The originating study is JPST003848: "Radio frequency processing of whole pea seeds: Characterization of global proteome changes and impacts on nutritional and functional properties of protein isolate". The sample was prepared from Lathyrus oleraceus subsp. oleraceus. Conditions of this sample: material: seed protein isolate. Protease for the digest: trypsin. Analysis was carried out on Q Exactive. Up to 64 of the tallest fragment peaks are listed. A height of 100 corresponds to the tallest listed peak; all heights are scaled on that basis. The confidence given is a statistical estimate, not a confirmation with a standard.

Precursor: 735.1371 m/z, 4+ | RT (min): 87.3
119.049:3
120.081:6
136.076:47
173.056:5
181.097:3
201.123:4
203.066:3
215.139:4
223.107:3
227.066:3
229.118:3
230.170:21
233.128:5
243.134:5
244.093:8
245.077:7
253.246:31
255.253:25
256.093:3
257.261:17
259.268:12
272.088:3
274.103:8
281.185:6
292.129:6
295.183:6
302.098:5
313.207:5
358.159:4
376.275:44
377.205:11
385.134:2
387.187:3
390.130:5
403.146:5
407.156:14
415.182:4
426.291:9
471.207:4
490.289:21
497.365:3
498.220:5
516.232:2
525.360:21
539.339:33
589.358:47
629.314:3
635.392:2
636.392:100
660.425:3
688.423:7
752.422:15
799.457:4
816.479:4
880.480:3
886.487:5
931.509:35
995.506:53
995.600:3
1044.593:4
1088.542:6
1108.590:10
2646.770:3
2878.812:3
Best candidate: (tmt)-M(ox)LVYQDLLTGDELLSDSYPYK(tmt)
Probability: 99%
Formula: C128[13C]8H211N25[15N]2O42S; Precursor mass error: +2.0 ppm; Matched intensity: 78%; From protein: Translationally-controlled tumor protein homolog (TCTP, P50906); Residues: 1-21; Observed mass: 2936.519 Da; Order not shown by the fragments: L8-L14, S15-D16
Peaks accounted for: imm. Y = 136.076; internal-GD = 173.056; internal-LS = 201.123; internal-SD = 203.066; internal-LT = 215.139; internal-DE-H2O = 227.066; internal-DL = 229.118; intact tag = 230.170; internal-EL = 243.134; internal-QD = 244.093; internal-DE = 245.077; internal-TGD-H2O = 256.093; internal-TGD = 274.103; internal-YQ = 292.129; internal-GDE = 302.098; internal-DEL = 358.159; y1 = 376.275; b1 = 377.205; internal-LTGD = 387.187; internal-TGDE = 403.146; internal-YQD = 407.156; internal-GDEL = 415.182; b2-CH4SO = 426.291; b2 = 490.289; b3-CH4SO = 525.360; y2 = 539.339; b3 = 589.358; y3 = 636.392; b4-CH4SO = 688.423; b4 = 752.422; y4 = 799.457; b5-CH4SO = 816.479; b5 = 880.480; y5 = 886.487; b6-CH4SO = 931.509; b6 = 995.506; b7-CH4SO = 1044.593; y7 = 1088.542; b7 = 1108.590